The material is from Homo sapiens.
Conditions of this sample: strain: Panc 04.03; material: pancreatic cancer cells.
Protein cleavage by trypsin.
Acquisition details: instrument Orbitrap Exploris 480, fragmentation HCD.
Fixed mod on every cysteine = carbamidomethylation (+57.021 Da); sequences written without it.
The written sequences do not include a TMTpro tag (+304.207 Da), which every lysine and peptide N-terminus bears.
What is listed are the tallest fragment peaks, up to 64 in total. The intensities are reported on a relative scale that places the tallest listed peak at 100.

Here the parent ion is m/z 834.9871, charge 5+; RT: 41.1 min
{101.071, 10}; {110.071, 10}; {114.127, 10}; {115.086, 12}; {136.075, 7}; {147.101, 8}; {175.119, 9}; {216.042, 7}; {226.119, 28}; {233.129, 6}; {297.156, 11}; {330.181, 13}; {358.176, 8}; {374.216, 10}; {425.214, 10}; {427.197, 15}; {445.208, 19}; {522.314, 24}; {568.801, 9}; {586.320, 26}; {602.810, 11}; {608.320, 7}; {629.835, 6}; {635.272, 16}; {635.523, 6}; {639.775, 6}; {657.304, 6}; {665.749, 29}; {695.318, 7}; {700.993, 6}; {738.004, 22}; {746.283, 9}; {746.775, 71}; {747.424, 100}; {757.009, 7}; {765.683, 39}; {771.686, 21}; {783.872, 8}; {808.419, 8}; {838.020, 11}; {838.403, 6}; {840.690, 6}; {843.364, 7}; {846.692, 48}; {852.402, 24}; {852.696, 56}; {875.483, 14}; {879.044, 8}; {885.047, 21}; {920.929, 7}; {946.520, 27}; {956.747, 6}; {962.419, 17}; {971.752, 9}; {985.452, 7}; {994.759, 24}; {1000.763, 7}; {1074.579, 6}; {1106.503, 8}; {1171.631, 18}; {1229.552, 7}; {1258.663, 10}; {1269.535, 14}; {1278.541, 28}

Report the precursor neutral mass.
A neutral mass of 4169.899 Da follows from (m/z − 1.00728) × 5.

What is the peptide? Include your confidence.
  SSEPVREDSSGMHHENQTY[Phospho]PPYSPQAQPQPIHR, 98%

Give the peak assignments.
imm(Q) (101.071) | imm(H) (110.071) | imm(Y) (136.075) | y1 (175.119) | imm(Y(ph)) (216.042) | int PQ (226.119) | int PQA (297.156) | int PPY (358.176) | y6(2+) (374.216) | int PQAQ (425.214) | int PPYS (445.208) | y4 (522.314) | y10(2+) (586.320) | b8(2+) (602.810) | b3 (608.320) | y11(2+) (629.835) | b15(3+) (657.304) | b16(3+) (695.318) | b17(3+) (738.004) | y6 (747.424) | b18(3+) (771.686) | b12(2+) (783.872) | y14(2+) (808.419) | b13(2+) (852.402) | b19(3+) (852.696) | y7 (875.483) | b20(3+) (885.047) | b14(2+) (920.929) | y8 (946.520) | b22(3+) (971.752) | b15(2+) (985.452) | b23(3+) (1000.763) | y9 (1074.579) | b17(2+) (1106.503) | y10 (1171.631) | y11 (1258.663) | b19-18(2+) (1269.535) | b19(2+) (1278.541)

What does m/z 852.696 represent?
m/z 852.696 is identified as b19(3+), representing the first 19 residues (SSEPVREDSSGMHHENQTY), charge 3+.

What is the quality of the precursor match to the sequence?
Compared with the calculated m/z (834.9868), the error amounts to +0.4 ppm.

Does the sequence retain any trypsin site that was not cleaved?
Number missed: 1, directly after R6.

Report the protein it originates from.
Tight junction protein 1 (TJP1, Q07157), residues 877 to 909.